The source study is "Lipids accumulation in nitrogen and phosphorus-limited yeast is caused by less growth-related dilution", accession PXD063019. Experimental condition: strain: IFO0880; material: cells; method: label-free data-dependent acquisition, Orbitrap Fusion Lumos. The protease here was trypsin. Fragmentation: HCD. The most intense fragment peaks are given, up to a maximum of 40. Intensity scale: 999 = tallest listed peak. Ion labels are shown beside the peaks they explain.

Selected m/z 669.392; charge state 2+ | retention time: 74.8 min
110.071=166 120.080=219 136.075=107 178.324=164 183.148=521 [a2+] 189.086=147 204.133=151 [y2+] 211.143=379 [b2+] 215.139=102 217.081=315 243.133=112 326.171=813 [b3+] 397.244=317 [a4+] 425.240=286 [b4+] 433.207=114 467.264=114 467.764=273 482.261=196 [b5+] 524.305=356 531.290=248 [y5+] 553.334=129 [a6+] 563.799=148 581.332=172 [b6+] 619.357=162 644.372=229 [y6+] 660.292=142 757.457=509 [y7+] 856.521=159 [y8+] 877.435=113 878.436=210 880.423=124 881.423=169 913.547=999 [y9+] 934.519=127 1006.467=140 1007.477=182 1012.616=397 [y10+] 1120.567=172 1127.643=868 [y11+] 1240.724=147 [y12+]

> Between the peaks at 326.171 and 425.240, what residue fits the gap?
The peaks are 99.069 apart, matching valine (V) with residue mass 99.068.

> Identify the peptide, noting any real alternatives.
#1 PLDVGVLINNVGK, very strong, 99%

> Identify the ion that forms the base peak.
The ion y9+ accounts for m/z 913.547: the last 9 residues (GVLINNVGK), charge 1+.